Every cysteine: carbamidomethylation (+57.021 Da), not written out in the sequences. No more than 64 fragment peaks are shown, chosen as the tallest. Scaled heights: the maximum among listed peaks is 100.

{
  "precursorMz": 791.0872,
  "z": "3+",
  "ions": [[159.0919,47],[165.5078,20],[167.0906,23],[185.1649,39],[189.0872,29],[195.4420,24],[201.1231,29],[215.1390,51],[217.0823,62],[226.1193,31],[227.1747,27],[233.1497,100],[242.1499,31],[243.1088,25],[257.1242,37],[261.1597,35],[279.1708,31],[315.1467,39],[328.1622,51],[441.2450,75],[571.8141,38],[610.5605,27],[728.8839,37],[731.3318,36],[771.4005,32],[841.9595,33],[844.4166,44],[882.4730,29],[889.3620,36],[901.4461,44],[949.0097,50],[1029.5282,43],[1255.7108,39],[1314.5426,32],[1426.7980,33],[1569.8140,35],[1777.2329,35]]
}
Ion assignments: 233.1497 (y2 +TL); 217.0823 (b2 +SE); 731.3318 (b6); 844.4166 (b7 +I); 901.4461 (b8 +G); 1029.5282 (b9 +K); 571.8141 (b10²⁺ +I); 1255.7108 (b11 +I); 1569.8140 (b14 +AEN); 841.9595 (b15²⁺ +L); 949.0097 (b17²⁺ +VD); 215.1390 (y2-H2O); 189.0872 (a2); 227.1747 (int. II); 243.1088 (int. NGA)
Sequence: SETEQRIGKIIAENLVDNGATL (firm, 99%)
Theoretical neutral mass: 2370.2391 Da; Bonds covered: 11 of 21; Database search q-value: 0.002; Protein match: Acetyl-CoA hydrolase (CELE_ZK1320.9, Q09657)

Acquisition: organism=Caenorhabditis elegans. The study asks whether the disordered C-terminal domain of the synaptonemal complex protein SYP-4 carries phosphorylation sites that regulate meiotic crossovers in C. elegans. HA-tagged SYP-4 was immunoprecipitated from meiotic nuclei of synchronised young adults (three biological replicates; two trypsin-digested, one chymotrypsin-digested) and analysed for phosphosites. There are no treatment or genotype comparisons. Sample details: strain: syp-4::ha(ie29); gfp::cosa-1(meIs8); genotype: HA-tagged SYP-4, GFP-tagged COSA-1; material: meiotic nuclei from germline; time: young adult (48 hours after L1); medium: peptone-enriched nematode growth medium with E. coli OP50; treatment: bait: anti-HA antibody (SYP-4::HA); extract: anti-HA immunoprecipitation, in-gel digestion. Digestion of the proteins employed chymotrypsin.